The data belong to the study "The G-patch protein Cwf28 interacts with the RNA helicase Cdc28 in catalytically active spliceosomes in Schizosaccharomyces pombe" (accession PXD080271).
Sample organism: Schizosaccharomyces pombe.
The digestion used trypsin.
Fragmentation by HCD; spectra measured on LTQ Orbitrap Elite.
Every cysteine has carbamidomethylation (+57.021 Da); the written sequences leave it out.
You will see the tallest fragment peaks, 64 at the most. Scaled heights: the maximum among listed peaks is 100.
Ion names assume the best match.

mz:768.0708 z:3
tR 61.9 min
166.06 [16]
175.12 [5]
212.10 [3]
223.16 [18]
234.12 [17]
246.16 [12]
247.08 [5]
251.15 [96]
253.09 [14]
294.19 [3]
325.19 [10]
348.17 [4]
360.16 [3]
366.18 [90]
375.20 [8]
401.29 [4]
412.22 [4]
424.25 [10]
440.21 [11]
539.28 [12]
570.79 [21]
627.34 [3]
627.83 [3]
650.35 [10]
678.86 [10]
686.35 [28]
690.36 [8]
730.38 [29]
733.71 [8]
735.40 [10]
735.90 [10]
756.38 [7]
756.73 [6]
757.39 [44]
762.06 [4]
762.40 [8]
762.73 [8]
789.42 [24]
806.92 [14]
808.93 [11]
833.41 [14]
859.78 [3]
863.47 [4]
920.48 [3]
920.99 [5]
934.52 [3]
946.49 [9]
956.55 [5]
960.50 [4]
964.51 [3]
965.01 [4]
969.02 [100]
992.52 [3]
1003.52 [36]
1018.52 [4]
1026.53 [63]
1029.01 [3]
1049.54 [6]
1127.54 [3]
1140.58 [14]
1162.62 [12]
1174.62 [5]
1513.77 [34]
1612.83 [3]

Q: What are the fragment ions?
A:
y1+: 175.12
y2+: 246.16
y3+: 375.20
y6+: 686.35
y7+: 833.41
y8+: 946.49
y9+: 1003.52
y10+: 1140.58
y10++: 570.79
y11++: 627.34
y13+: 1513.77
y13++: 757.39
y14+: 1612.83
y14++: 806.92
y15++: 863.47
y16++: 920.48
y17++: 969.02
y18++: 1026.53
y19+++: 730.38
b2+: 251.15
b3+: 366.18
b6+: 690.36
b7+: 789.42
b9+: 1049.54
b10+: 1162.62
b11++: 650.35
b12++: 678.86
b13++: 735.40
b14++: 808.93
b17++: 964.51
y17-NH3++: 960.50
b3-H2O+: 348.17
a2+: 223.16
parent-H2O+++: 762.06
internal PN: 212.10
internal HD: 253.09
internal PNL: 325.19
internal PNLV: 424.25
internal DPNL: 440.21
b13++ M+1: 735.90
b17++ M+1: 965.01

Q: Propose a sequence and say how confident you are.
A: LHDPNLVPYLHGLFPVDEAR, secure